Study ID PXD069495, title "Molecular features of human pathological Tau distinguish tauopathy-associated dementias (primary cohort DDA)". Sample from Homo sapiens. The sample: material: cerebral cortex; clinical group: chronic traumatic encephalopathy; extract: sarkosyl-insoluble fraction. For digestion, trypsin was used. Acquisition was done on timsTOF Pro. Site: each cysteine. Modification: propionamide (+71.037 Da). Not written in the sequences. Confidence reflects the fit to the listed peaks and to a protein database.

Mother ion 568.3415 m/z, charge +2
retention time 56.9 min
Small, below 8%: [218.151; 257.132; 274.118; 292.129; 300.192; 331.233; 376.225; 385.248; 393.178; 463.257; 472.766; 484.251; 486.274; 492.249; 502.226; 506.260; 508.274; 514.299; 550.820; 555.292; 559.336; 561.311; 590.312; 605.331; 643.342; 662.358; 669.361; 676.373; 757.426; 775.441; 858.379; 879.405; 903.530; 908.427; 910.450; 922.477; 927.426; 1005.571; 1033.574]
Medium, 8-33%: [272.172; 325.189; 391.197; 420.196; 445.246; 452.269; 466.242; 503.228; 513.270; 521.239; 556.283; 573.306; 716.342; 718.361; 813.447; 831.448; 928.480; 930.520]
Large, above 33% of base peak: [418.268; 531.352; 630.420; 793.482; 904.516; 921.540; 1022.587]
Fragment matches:
- y7, 793.482
- y6, 630.420
- y5, 531.352
- y8, 921.540
- y4, 418.268
- y8-NH3, 904.516
- y9, 1022.587
- y8-H2O++, 452.269
- b3-H2O, 325.189
- internal QYV, 391.197
- internal TQY, 393.178
- internal YVLS, 463.257
- b5, 605.331
- internal YVL, 376.225
- internal TQYV, 492.249
- internal VLS, 300.192
- precursor-H2O++, 559.336
- internal QY, 292.129
- y8-H2O, 903.530
- y3, 331.233
- y2, 218.151
- b4, 506.260
- y9-NH3, 1005.571
Candidates, best first:
* LTQYVLSLAK - confident, 99%
Modifications: none; Explained intensity: 59%; Bonds covered: 8 of 9; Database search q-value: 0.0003; Species: Homo sapiens; Measured neutral mass: 1134.668 Da; Order not shown by the fragments: A9-K10